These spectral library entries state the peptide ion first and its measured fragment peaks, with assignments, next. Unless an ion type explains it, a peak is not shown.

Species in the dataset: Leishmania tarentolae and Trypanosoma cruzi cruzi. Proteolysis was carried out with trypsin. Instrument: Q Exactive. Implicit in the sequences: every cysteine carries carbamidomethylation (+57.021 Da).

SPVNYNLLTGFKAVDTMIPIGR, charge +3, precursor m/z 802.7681
169.133 : 25 internal-PV-CO;
175.118 : 12 y1;
185.092 : 44 b2;
197.128 : 13 internal-PV;
228.133 : 11 internal-NL;
266.149 : 19 b3-H2O;
278.113 : 13 internal-NY;
284.159 : 25 b3;
311.169 : 12 internal-PVN;
392.156 : 12 internal-NYN;
398.203 : 14 b4;
425.248 : 11 y4-NH3;
442.276 : 100 y4;
555.360 : 27 y5;
600.833 : 11 y11^2+;
686.401 : 18 y6;
787.449 : 64 y7;
809.947 : 28 y15^2+;
902.471 : 67 y8;
923.510 : 32 y17^2+;
1001.536 : 49 y9;
1005.048 : 37 y18^2+;
1062.063 : 36 y19^2+;
1062.564 : 66 y19^2+ 13C;
1072.576 : 83 y10;
1111.600 : 35 y20^2+;
1200.673 : 28 y11;
1347.741 : 14 y12;
1404.760 : 21 y13;
1505.823 : 21 y14;
1618.912 : 19 y15
Est. probability: 0.99

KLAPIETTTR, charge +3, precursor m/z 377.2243
84.045 : 31 immonium E-H2O;
84.081 : 56 immonium K-NH3;
86.097 : 100 immonium L/I;
101.108 : 5 a1;
102.055 : 46 immonium E;
158.092 : 8 y1-NH3;
169.097 : 6 internal-AP;
175.119 : 21 y1;
259.141 : 11 y2-NH3;
276.166 : 14 y2;
282.181 : 6 internal-LAP;
295.212 : 12 b3-H2O;
296.196 : 7 b3-NH3;
313.223 : 46 b3;
371.220 : 12 prec-H2O^3+;
382.280 : 6 a4;
392.266 : 11 b4-H2O;
400.218 : 7 y7-H2O^2+;
410.276 : 34 b4;
478.261 : 62 y4;
495.366 : 5 a5;
523.360 : 24 b5;
589.294 : 42 y5-H2O;
607.306 : 32 y5;
652.403 : 6 b6;
702.376 : 5 y6-H2O
Est. probability: 0.99

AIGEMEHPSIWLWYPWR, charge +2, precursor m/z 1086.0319
157.133 : 5 a2;
159.091 : 3 immonium W;
175.119 : 7 y1;
185.128 : 4 b2;
187.071 : 2 internal-GE;
235.117 : 4 internal-HP;
242.149 : 3 b3;
249.098 : 2 internal-EH-H2O;
261.090 : 3 internal-EM;
267.108 : 4 internal-EH;
318.111 : 3 internal-GEM;
343.197 : 3 a4;
371.191 : 7 b4;
398.147 : 4 internal-MEH;
441.223 : 6 y3-NH3;
458.250 : 19 y3;
502.234 : 2 b5;
604.288 : 3 y4-NH3;
621.312 : 11 y4;
631.273 : 6 b6;
740.338 : 23 a7;
761.893 : 7 y11-H2O^2+;
768.333 : 32 b7;
770.899 : 4 y11^2+;
807.392 : 11 y5;
900.938 : 2 y13^2+;
920.477 : 9 y6;
952.416 : 2 b9;
993.964 : 5 y15^2+;
994.471 : 8 y15^2+ 13C;
1037.507 : 2 a10;
1047.494 : 3 b10-H2O;
1065.502 : 5 b10;
1077.518 : 4 prec-NH3^2+;
1106.553 : 15 y7;
1219.638 : 4 y8;
1251.582 : 4 b11;
1306.676 : 9 y9;
1364.662 : 4 b12;
1386.702 : 3 y10-NH3;
1403.725 : 100 y10;
1540.782 : 15 y11;
1550.742 : 4 b13;
1669.831 : 6 y12;
1713.813 : 5 b14;
1800.853 : 3 y13;
1801.867 : 3 y13 13C;
1986.911 : 2 y15
Est. probability: 0.99

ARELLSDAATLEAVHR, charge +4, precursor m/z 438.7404
159.076 : 18 internal-DA-CO;
173.092 : 11 internal-AT;
175.072 : 19 internal-SD-CO;
175.119 : 49 y1;
187.071 : 20 internal-DA;
187.145 : 40 internal-TL-CO;
197.129 : 11 internal-TL-H2O;
203.067 : 34 internal-SD;
211.118 : 15 b2-NH3;
215.139 : 16 internal-TL;
228.146 : 13 b2;
243.133 : 9 internal-EL;
244.130 : 11 internal-AAT;
274.104 : 30 internal-SDA;
312.179 : 19 y2;
329.195 : 17 a3;
357.189 : 29 b3;
411.249 : 24 y3;
415.217 : 9 internal-ATLE;
442.275 : 23 a4;
470.273 : 100 b4;
482.285 : 52 y4;
555.365 : 15 a5;
583.360 : 45 b5;
611.326 : 78 y5;
724.409 : 36 y6;
785.417 : 23 b7;
825.453 : 38 y7
Est. probability: 0.99